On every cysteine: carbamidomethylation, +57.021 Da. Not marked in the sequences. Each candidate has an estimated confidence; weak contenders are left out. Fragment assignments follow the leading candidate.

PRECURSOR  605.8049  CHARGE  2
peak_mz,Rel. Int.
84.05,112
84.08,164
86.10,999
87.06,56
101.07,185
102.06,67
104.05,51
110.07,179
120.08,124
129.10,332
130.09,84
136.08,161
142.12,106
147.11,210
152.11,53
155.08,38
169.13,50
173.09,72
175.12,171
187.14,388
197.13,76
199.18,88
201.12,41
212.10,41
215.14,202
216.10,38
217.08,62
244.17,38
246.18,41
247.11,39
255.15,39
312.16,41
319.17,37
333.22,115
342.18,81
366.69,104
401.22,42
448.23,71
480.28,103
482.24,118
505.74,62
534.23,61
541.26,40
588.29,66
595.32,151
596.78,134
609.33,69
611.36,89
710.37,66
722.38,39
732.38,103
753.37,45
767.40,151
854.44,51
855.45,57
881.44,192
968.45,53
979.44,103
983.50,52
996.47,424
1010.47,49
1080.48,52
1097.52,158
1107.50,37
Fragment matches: 147.11 y1+ | 246.18 y2+ | 333.22 y3+ | 480.28 y4+ | 609.33 y5+ | 710.37 y6+ | 767.40 y7+ | 881.44 y8+ | 996.47 y9+ | 1097.52 y10+ | 215.14 b2+ | 129.10 y1-H2O+ | 130.09 y1-NH3+ | 979.44 y9-NH3+ | 1080.48 y10-NH3+ | 197.13 b2-H2O+ | 312.16 b3-H2O+ | 187.14 a2+ | 217.08 int TD | 84.05 imm E-H2O | 84.08 imm K-NH3 | 86.10 imm L/I | 87.06 imm N | 102.06 imm E | 120.08 imm F
Call: LTDNGTEFSVK
Confidence in the match: high, 99%
PTMs: none
Chemical formula: C52H83N13O20
Calculated monoisotopic mass: 1209.5877 Da
Precursor mass error: +6.2 ppm
Share of listed intensity explained: 60%
Bond coverage: 10 of 10
From protein: Kinesin-like protein KIF11 (KIF11, P52732)
Neutral mass: 1209.595 Da

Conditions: organism=Homo sapiens. Sample conditions: strain: HEK293T; material: cells; genotype: overexpression of Flag-tagged human RIPK1; treatment: anti-Flag pull-down of Flag-RIPK1; extract: anti-Flag immunoprecipitate, in-gel tryptic digest. The protein sample was treated with trypsin for digestion. MS/MS on Orbitrap Fusion, fragmentation by HCD.